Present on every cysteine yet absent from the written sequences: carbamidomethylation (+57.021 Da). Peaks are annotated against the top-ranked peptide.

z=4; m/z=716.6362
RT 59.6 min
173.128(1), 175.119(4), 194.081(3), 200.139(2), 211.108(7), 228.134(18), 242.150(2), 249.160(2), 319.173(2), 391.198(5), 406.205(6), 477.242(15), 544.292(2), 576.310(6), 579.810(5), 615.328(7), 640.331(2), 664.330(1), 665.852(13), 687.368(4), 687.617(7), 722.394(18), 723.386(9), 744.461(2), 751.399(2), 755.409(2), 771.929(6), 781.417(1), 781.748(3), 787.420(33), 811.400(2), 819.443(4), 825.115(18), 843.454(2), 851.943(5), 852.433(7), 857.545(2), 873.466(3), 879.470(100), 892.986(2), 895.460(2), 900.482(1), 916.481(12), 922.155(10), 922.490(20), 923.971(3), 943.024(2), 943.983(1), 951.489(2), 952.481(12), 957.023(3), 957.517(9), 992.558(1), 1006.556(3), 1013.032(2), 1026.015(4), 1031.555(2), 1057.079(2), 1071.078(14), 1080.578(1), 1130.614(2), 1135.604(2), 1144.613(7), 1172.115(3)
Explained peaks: 175.119: y(1)+ +R, 319.173: y(3)+ +GS, 406.205: y(4)+ +S, 477.242: y(5)+ +A, 576.310: y(6)+ +V, 951.489: y(9)+ +VEF, 1135.604: y(11)+ +AI, 787.420: y(21)+++, 825.115: y(22)+++ +L, 879.470: y(23)+++ +Y, 922.155: y(24)+++ +Q, 228.134: b(2)+ +VQ, 391.198: b(3)+ +Y, 579.810: b(9)++, 615.328: b(10)++ +A, 900.482: b(15)++, 957.023: b(16)++ +I, 1006.556: b(17)++ +V, 1071.078: b(18)++ +E, 1144.613: b(19)++ +F, 1172.115: y(21)-NH3++, 211.108: b(2)-NH3+, 200.139: a(2)+, 922.490: y(24)+++ iso1
Best match: VQYLPSWQRALRTEAIVEFVASGSR - confident
Calculated mass: 2862.5141 Da; Matched intensity: 64%; Bond coverage: 16 of 24; Protein match: Staphylococcal nuclease domain-containing protein 1 (Tudor-SN, Q9W0S7); Residues: 525-549

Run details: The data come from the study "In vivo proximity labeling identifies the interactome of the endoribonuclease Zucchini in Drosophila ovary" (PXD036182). Source species: Drosophila melanogaster. Conditions of this sample: material: ovary; genotype: transgenic Zucchini-TurboID; treatment: bait: Zucchini-TurboID; extract: streptavidin-enriched biotinylated peptides. Protease used: trypsin. Fragmentation was carried out by HCD, with Orbitrap Eclipse as the instrument.